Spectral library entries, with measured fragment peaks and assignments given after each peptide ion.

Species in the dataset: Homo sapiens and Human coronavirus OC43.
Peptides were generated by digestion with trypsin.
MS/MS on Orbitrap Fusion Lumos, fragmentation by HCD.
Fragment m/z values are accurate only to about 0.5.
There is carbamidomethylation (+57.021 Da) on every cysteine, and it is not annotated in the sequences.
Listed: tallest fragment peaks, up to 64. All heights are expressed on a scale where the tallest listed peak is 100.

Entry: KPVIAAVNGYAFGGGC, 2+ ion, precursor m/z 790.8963
{136.00, 29.5%}[immonium Y] {159.13, 32.0%} {175.15, 49.2%} {179.03, 100.0%}[y1]
{180.01, 15.0%} {187.16, 17.4%} {219.11, 17.7%} {236.11, 90.4%}[y2]
{237.05, 15.4%} {244.12, 14.4%} {246.18, 20.9%} {293.12, 29.7%}[y3]
{332.19, 34.0%}[y4-18] {339.17, 29.3%} {341.20, 38.4%} {350.15, 57.0%}[y4]
{351.11, 14.2%}[y4 isotope] {355.17, 15.8%} {361.16, 19.1%} {362.11, 13.6%}
{403.21, 21.0%} {438.28, 13.8%}[b4] {439.14, 25.6%} {446.17, 14.3%}
{452.15, 15.2%} {490.33, 13.8%} {497.10, 45.6%}[y5] {498.18, 28.8%}
{551.14, 14.8%} {568.22, 17.4%}[y6] {580.32, 21.9%}[b6] {581.41, 14.6%}
{602.96, 13.5%} {679.40, 25.6%}[b7] {680.38, 23.2%} {727.26, 13.9%}
{749.28, 20.4%} {759.54, 16.1%} {782.66, 32.3%} {793.39, 24.0%}[b8]
{850.30, 14.8%}[b9] {851.51, 20.0%} {877.30, 15.4%} {881.35, 14.8%}
{898.52, 17.4%} {902.76, 16.4%} {934.49, 19.2%} {935.49, 23.0%}
{986.52, 23.6%} {1013.39, 17.9%}[b10] {1014.50, 48.8%} {1044.43, 45.4%}
{1045.53, 18.7%} {1084.53, 33.6%}[b11] {1085.63, 70.5%} {1086.57, 17.1%}
{1096.60, 19.5%} {1108.45, 59.5%} {1109.49, 22.1%} {1232.58, 31.5%}
{1289.74, 22.6%} {1346.86, 18.7%} {1403.87, 15.2%} {1437.85, 18.8%}
Match probability: 99%

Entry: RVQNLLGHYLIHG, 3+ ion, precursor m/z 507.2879
{136.01, 14.3%}[immonium Y] {159.03, 24.6%} {171.03, 13.8%} {171.99, 9.6%}
{175.08, 8.3%} {187.07, 15.5%} {188.07, 16.2%} {189.07, 31.8%}
{190.08, 11.8%} {195.10, 9.5%} {205.16, 35.7%} {206.16, 35.5%}
{213.10, 41.6%}[y2] {227.21, 11.1%} {249.88, 9.3%}[b4^2] {274.21, 8.6%}
{284.18, 52.5%} {285.18, 66.8%} {301.14, 8.2%} {302.19, 10.1%}
{303.28, 12.7%} {318.21, 34.6%} {319.23, 71.8%} {320.12, 8.1%}
{326.22, 13.0%}[y3] {358.03, 11.9%} {370.29, 25.2%}[y6^2] {373.30, 9.3%}
{384.30, 11.2%}[b3] {398.99, 25.2%}[y7^2 or b10^3] {439.20, 9.1%}[y4] {445.54, 25.1%}
{446.45, 18.3%} {459.69, 34.1%}[b8^2] {460.39, 26.1%} {469.88, 10.3%}
{471.30, 15.6%} {482.54, 18.8%} {486.38, 14.1%} {489.22, 12.4%}
{490.43, 9.1%} {498.19, 57.3%}[b4] {499.18, 28.0%} {500.46, 9.0%}
{501.60, 11.2%} {527.37, 23.7%} {541.54, 84.5%}[b9^2] {583.96, 42.1%}
{598.21, 100.0%}[b10^2] {601.22, 28.1%} {602.24, 20.9%} {603.33, 13.5%}
{611.29, 46.0%}[b5] {612.34, 16.4%}[b5 isotope] {640.37, 8.5%} {654.68, 26.6%}[b11^2]
{714.47, 23.8%} {724.37, 23.4%}[b6] {725.48, 9.0%}[b6 isotope] {756.24, 10.2%}
{781.43, 39.8%}[b7] {782.45, 17.2%}[b7 isotope] {796.24, 21.0%}[y7] {797.33, 15.9%}
Match probability: 99%

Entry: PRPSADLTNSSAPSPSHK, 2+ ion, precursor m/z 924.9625
{185.12, 3.4%} {254.19, 22.3%}[b2] {255.13, 6.7%} {259.16, 3.6%}
{262.15, 5.4%} {266.19, 6.6%}[y2-18] {284.20, 13.7%}[y2] {322.22, 2.9%}
{340.20, 4.0%} {371.19, 3.2%}[y3] {375.26, 6.3%} {404.02, 3.6%}
{422.21, 3.0%} {450.21, 4.3%}[y4-18] {468.20, 30.3%}[y4] {469.23, 14.3%}
{504.24, 4.1%} {506.19, 3.3%}[y10^2] {524.27, 3.8%} {533.20, 4.4%}
{551.22, 11.3%} {555.17, 4.5%}[y5] {624.22, 20.7%}[b6] {625.30, 13.7%}
{634.31, 4.7%}[y6-18] {652.21, 26.8%}[y6] {653.30, 17.5%} {723.33, 4.9%}[y7]
{724.43, 4.5%} {779.32, 3.0%} {798.77, 5.3%} {829.28, 4.9%}
{838.41, 22.9%}[b8] {843.57, 15.9%} {852.55, 34.5%} {860.39, 3.1%}
{861.45, 45.8%} {897.51, 4.2%}[y9] {907.39, 24.8%} {908.44, 6.2%}
{910.21, 4.8%} {916.67, 100.0%} {1113.61, 3.4%} {1127.44, 4.1%}
{1169.47, 5.3%}[a12] {1170.77, 15.2%} {1197.52, 17.1%}[b12] {1198.72, 40.5%}
{1225.57, 8.7%}[y12] {1226.61, 12.9%} {1227.71, 3.5%} {1354.71, 6.5%}
{1363.64, 4.5%}[b14-18] {1365.00, 20.4%} {1381.71, 6.0%}[b14] {1382.96, 24.6%}
{1548.74, 9.5%}[b16-17] {1549.68, 4.2%}[b16-17 isotope] {1566.80, 16.0%} {1567.74, 3.0%}
{1578.85, 3.4%} {1595.74, 4.0%}[y16] {1596.78, 26.2%} {1597.78, 5.7%}
Match probability: 99%

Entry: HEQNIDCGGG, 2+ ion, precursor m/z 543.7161
{109.97, 31.4%} {115.02, 41.0%}[y2-18] {128.97, 20.1%} {133.14, 73.4%}[y2]
{147.04, 12.1%} {171.15, 9.7%} {175.06, 69.3%} {185.14, 13.9%}
{186.03, 13.8%} {190.09, 31.2%}[y3] {218.08, 14.4%} {242.05, 23.6%}
{246.25, 100.0%} {252.14, 14.2%} {267.15, 18.4%}[b2] {276.10, 21.3%}
{289.17, 31.8%} {289.79, 12.5%} {297.84, 90.2%} {311.86, 36.8%}[b5^2]
{314.60, 11.2%} {350.10, 12.1%}[y4] {356.34, 10.5%} {360.57, 17.2%}
{369.17, 29.6%} {377.09, 11.8%}[b3-18] {380.41, 12.0%} {386.21, 15.0%}
{394.91, 32.9%}[b3] {397.11, 46.0%} {403.49, 14.0%} {411.29, 11.9%}
{423.08, 12.5%} {423.78, 14.6%} {444.16, 12.3%} {445.21, 10.0%}
{446.95, 10.8%} {465.14, 18.8%}[y5] {471.41, 11.0%} {478.27, 11.9%}
{481.17, 13.7%}[a4] {488.84, 9.6%} {489.53, 13.1%} {491.15, 15.8%}[b4-18]
{497.68, 10.5%} {503.45, 10.4%} {509.12, 78.7%}[b4] {510.05, 20.6%}[b4 isotope]
{511.80, 16.1%} {521.50, 15.0%} {529.09, 11.8%} {534.99, 23.2%}[prec-18^2]
{594.12, 24.7%} {602.85, 10.8%} {622.22, 57.2%}[b5] {623.26, 19.1%}[b5 isotope]
{644.22, 12.6%} {728.10, 10.0%} {737.11, 74.4%}[b6] {738.59, 21.9%}
{754.17, 10.9%} {869.32, 10.4%} {897.30, 21.9%}[b7] {898.16, 13.7%}[b7 isotope]
Match probability: 99%